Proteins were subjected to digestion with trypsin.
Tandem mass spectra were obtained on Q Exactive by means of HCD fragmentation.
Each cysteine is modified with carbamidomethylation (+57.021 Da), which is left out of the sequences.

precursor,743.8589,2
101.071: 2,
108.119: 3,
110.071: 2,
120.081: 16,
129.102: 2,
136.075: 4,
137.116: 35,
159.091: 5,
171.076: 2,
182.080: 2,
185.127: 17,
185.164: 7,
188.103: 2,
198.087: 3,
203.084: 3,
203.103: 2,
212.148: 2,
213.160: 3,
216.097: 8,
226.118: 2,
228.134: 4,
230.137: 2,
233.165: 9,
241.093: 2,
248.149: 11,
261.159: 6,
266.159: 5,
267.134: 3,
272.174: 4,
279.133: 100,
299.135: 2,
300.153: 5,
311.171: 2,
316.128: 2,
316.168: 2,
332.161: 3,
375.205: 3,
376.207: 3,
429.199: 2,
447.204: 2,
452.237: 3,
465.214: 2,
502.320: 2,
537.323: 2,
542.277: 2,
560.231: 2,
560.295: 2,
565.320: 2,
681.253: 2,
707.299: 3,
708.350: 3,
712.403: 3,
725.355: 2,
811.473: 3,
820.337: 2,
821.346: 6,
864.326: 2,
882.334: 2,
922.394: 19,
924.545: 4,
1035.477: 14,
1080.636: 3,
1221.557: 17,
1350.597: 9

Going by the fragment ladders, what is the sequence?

Precursor m/z 743.8589 at 2+ works out to 1485.703 Da neutral mass.

y ladder from the C-terminus, baseline water + proton = 19.018:
y1 185.127: +166.109 = R(+10.01)
y2 300.153: +115.026 = D
y3 429.199: +129.046 = E
y4 560.231: +131.032 = M
y5 707.299: +147.068 = F
y6 821.346: +114.047 = N
y7 922.394: +101.048 = T
y8 1035.477: +113.083 = L/I
y9 1221.557: +186.080 = W
y10 1350.597: +129.040 = E
Last y -> MH+ (whole peptide): 136.11 = K(+8.01)

b ladder, starting at 1.007 for a proton, read from the N-terminus:
b2 266.159: +265.152 = a gap that fits H + K (order open)
b3 452.237: +186.078 = W
b4 565.320: +113.083 = L/I

So the match is K[Label:13C(6)15N(2)]EWLTNFMEDR[Label:13C(6)15N(4)], and its mass works out to 1485.704 Da. Telling L from I takes more than these masses.

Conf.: very strong, 99%
Assigned peaks: 185.127 y1; 300.153 y2; 429.199 y3; 560.231 y4; 707.299 y5; 821.346 y6; 922.394 y7; 1035.477 y8; 1221.557 y9; 1350.597 y10; 266.159 b2; 452.237 b3; 565.320 b4; 248.149 b2-H2O; 537.323 a4; 120.081 F immonium; 159.091 W immonium